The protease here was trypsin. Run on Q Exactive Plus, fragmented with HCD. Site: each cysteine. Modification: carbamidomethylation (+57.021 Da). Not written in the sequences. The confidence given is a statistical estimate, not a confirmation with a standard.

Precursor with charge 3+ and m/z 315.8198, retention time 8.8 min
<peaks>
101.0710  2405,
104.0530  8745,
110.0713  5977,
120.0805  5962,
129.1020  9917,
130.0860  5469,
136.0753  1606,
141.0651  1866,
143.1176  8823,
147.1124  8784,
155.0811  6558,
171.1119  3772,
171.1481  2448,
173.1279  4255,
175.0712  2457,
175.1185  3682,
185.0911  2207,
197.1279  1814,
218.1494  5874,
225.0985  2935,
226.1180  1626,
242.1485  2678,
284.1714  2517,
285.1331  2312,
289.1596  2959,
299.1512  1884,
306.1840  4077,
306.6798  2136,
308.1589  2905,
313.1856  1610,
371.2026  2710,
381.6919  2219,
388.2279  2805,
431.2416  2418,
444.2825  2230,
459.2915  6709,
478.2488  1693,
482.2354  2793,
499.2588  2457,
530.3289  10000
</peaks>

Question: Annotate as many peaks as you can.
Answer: 147.1124 is y1 +K | 284.1714 is y2 +H | 371.2026 is y3 +S | 499.2588 is y4 +Q | 306.6798 is y5²⁺ +L | 129.1020 is y1-H2O | 130.0860 is y1-NH3 | 482.2354 is y4-NH3 | 101.0710 is immonium Q | 104.0530 is immonium M | 110.0713 is immonium H

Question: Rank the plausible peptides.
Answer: MDSLQSHK [0.99]

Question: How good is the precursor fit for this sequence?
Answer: Compared with the calculated m/z (315.8201), the error amounts to -1.1 ppm.